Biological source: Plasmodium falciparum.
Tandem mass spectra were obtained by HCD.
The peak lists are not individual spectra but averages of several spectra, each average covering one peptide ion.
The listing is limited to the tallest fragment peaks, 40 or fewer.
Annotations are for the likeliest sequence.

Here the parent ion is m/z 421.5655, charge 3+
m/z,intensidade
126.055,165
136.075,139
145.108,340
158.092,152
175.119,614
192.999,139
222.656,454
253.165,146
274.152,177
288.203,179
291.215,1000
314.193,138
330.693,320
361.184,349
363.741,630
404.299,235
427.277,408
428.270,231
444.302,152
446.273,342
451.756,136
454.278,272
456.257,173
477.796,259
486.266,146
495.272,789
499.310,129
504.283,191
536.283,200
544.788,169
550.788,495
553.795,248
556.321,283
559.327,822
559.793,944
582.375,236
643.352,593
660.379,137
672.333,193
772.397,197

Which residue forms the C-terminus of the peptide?
The residue is arginine (R).

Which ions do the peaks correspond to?
  145.108 tag ion
  158.092 y1-NH3
  175.119 y1
  222.656 y3(2+)
  274.152 b1
  314.193 y2-NH3
  330.693 y5(2+)
  361.184 b2
  427.277 y3-NH3
  444.302 y3
  446.273 a3
  451.756 y7(2+)
  456.257 b3-H2O
  486.266 y8-H2O(2+)
  495.272 y8(2+)
  544.788 b8(2+)
  556.321 y4-NH3
  643.352 y5-NH3
  660.379 y5
  672.333 b5-H2O
  772.397 y6-NH3

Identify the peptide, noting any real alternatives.
1. [iTRAQ4plex]-ESIESEIRR [0.99]

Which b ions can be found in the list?
b1, b2 and b8.

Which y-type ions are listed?
y1, y3, y5, y7 and y8.

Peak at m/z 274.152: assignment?
m/z: 274.152 | Ion: b1 | Description: the first residue (E), charge 1+